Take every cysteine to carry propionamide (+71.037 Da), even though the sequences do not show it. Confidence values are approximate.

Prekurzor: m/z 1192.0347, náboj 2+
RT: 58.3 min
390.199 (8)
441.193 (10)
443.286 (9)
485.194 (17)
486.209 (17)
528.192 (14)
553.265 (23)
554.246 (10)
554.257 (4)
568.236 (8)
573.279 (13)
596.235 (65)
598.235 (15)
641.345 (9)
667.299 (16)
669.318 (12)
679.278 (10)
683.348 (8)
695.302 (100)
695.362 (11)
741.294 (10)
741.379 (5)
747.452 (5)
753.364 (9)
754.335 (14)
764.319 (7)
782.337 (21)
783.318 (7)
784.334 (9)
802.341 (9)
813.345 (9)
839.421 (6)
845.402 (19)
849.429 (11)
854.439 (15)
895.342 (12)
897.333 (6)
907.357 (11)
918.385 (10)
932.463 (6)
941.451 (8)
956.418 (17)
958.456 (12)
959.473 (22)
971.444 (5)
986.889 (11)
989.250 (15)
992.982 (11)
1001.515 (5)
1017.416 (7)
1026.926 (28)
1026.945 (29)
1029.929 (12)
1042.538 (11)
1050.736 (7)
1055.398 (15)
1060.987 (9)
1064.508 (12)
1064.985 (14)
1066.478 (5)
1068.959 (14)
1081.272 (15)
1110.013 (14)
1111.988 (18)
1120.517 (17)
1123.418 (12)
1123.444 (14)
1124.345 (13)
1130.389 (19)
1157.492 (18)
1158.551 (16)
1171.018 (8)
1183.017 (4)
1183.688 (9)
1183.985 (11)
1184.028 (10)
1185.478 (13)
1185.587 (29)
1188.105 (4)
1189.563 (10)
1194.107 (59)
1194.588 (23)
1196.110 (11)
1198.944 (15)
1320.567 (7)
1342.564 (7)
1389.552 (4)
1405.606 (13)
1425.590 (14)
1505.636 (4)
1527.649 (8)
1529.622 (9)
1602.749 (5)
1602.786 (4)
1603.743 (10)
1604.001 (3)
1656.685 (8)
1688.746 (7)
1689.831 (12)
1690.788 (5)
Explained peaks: y3 +QDK = 390.199, y4 +Y = 553.265, y6 +SL = 753.364, y7 +T = 854.439, y8 +S = 941.451, y10 +M(+15.99)T = 1189.563, y12 +SE = 1405.606, y15 +SPV = 1688.746, y17(2+) +QV = 958.456, y19(2+) +PD = 1064.508, b6 = 596.235, b7 +V = 695.302, b8 +S = 782.337, b15 = 1529.622, b8-H2O = 764.319, b14-NH3 = 1425.590, a6 = 568.236, a8 = 754.335, parent-H2O(2+) = 1183.017
Proposed peptides:
1. (-17.03)-QGSPDQVSPVSEM(+15.99)TSTSLYQDK	99%
Calculated monoisotopic mass: 2382.0533 Da
Intensity explained: 27%
Bonds covered: 12 of 21
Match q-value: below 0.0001
From protein: Microtubule-associated protein 1B (MAP1B, P46821)
Residues: 1436-1457
Protein's organism: Homo sapiens
Order taken from the database: Q1-S3, P4-D5, P9-V10, S11-E12, M13-T14, S17-L18, Q20-K22

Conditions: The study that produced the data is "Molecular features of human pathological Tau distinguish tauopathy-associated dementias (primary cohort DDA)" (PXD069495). This one is from Homo sapiens. The proteins were cleaved with trypsin. What were the spectra measured on? timsTOF Pro.